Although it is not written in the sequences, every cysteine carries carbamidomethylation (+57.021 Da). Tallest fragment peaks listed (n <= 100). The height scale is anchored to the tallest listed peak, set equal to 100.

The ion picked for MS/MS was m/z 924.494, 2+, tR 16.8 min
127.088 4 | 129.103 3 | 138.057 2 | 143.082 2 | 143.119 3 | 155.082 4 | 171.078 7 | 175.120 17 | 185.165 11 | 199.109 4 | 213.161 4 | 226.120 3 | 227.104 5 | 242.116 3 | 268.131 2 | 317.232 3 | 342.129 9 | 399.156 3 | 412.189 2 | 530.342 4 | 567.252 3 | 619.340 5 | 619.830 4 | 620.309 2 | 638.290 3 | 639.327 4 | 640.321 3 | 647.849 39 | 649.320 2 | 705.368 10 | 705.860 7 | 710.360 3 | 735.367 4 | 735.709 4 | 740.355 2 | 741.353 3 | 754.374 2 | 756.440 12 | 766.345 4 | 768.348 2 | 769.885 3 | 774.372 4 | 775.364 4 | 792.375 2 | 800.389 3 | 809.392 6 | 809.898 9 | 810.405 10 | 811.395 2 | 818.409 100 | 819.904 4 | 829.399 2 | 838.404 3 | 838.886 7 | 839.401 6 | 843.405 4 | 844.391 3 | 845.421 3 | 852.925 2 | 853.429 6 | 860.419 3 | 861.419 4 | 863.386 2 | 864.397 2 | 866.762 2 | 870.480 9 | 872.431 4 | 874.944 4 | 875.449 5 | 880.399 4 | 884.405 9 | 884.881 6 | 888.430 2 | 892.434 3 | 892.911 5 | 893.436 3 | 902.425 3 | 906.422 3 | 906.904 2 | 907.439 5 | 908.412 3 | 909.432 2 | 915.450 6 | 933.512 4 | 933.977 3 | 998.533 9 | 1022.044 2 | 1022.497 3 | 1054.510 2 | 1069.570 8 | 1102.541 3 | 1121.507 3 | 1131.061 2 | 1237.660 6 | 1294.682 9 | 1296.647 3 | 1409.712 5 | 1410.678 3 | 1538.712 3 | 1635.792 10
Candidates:
1. VIPEDGPAAQNPENVK(+14.02)R: very likely, 90%
Modifications: methylation on K16
Molecular formula: C79H130N24O27
Intensity explained: 59%
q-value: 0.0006
Source protein: 2-oxoglutarate dehydrogenase complex component E1 (OGDH, Q02218)
Species: Homo sapiens
Residues the ladder does not order: P7-A8, P12-E13, N14-V15
Assigned peaks:
  127.088 int(GP-28)
  143.082 int(AA)
  155.082 int(GP)
  175.120 y1
  185.165 a2
  199.109 int(PE-28)
  213.161 b2
  226.120 int(GPA)
  227.104 int(PE)
  317.232 y2
  342.129 int(PED)
  530.342 y4
  619.340 y11^2
  639.327 y12-17^2
  647.849 y12^2
  705.368 y13^2
  756.440 y6
  769.885 y14^2
  809.392 y15-18^2
  809.898 y15-17^2
  810.405 y15-17^2+i
  818.409 y15^2
  870.480 y7
  874.944 y16^2
  875.449 y16^2+i
  998.533 y8
  1069.570 y9
  1237.660 y11
  1294.682 y12
  1409.712 y13
  1635.792 y15

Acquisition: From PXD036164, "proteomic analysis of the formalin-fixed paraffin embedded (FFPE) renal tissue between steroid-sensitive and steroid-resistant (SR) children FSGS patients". The sample analysed here came from Homo sapiens. The sample: material: kidney biopsy, formalin-fixed paraffin-embedded; clinical group: focal segmental glomerulosclerosis (children). Proteolysis: trypsin. The measurements used Q Exactive HF as the mass spectrometer and HCD for fragmentation.